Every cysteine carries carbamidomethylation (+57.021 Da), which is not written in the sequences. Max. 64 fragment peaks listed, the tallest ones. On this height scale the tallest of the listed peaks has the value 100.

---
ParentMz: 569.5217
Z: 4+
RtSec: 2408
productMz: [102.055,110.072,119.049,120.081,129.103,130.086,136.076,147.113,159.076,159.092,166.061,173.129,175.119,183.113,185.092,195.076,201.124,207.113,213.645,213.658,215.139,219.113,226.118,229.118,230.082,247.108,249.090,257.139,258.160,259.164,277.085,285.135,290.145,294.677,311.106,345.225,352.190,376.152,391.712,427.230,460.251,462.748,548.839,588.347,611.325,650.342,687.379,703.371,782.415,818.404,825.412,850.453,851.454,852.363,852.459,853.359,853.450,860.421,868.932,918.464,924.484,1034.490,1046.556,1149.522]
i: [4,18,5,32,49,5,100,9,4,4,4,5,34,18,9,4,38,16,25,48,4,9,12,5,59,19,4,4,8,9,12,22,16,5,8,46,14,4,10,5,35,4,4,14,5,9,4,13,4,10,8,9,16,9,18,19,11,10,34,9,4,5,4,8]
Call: YM(+15.99)EVSGNLRDLYDDKDGLR (very high)
Molecular formula: C96H151N27O35S
Calculated monoisotopic mass: 2274.0587 Da
Explained intensity: 38%
Cleavages seen: 10 of 18
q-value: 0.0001
Stretches of unproven order: Y1-M2, G6-Y12, G17-L18
Peak labels: [(102.055, "imm(E)"), (136.076, "imm(Y)"), (175.119, "y1"), (247.108, "b2-CH4SO"), (294.677, "y5²⁺"), (311.106, "b2"), (345.225, "y3"), (352.190, "y6²⁺"), (376.152, "b3-CH4SO"), (460.251, "y4"), (588.347, "y5"), (703.371, "y6"), (818.404, "y7"), (825.412, "y14²⁺"), (860.421, "y15-NH3²⁺"), (868.932, "y15²⁺"), (918.464, "y16²⁺")]

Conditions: The sample: material: SDS-PAGE gel band of immunoprecipitate; treatment: immunoprecipitation with monoclonal antibody; extract: antibody pull-down, in-gel digest. Protein cleavage by trypsin. Fragmented by HCD.